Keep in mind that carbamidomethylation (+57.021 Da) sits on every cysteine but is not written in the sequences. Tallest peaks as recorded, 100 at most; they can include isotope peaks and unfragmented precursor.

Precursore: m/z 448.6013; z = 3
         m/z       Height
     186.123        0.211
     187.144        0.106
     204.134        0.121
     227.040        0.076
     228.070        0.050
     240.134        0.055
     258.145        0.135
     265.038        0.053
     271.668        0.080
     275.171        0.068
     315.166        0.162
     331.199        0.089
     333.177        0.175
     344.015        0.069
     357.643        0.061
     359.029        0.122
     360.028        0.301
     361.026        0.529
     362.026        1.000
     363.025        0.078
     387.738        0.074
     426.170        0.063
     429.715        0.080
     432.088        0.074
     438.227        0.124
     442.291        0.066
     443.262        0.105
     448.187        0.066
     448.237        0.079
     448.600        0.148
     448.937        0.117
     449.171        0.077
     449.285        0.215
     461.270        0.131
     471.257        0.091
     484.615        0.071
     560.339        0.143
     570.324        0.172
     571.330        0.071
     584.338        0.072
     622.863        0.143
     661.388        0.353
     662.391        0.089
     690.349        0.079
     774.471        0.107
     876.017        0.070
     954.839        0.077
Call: VGKEGVITVKEGK, very strong
Backbone bonds with an ion: 8 of 12 | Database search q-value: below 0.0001 | Species: Chaetomium thermophilum | Order not fixed by the main ion series: G2-G5, G12-K13
Fragment assignments:
y_2-H2O+ 186.12
y_2+ 204.13
y_5-H2O++ 271.67
y_3-H2O+ 315.17
y_6++ 331.20
y_3+ 333.18
y_7++ 387.74
y_4-H2O+ 443.26
precursor+++ 448.60
precursor+++ M+1 448.94
y_4+ 461.27
b_5+ 471.26
y_5+ 560.34
b_6+ 570.32
b_6+ M+1 571.33
y_12++ 622.86
y_6+ 661.39
y_6+ M+1 662.39
y_7+ 774.47

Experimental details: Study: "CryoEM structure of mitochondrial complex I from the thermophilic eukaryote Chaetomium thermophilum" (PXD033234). The sample derives from Thermochaetoides thermophila. The sample was digested using trypsin. The measurements used Orbitrap Fusion Lumos as the mass spectrometer and HCD for fragmentation.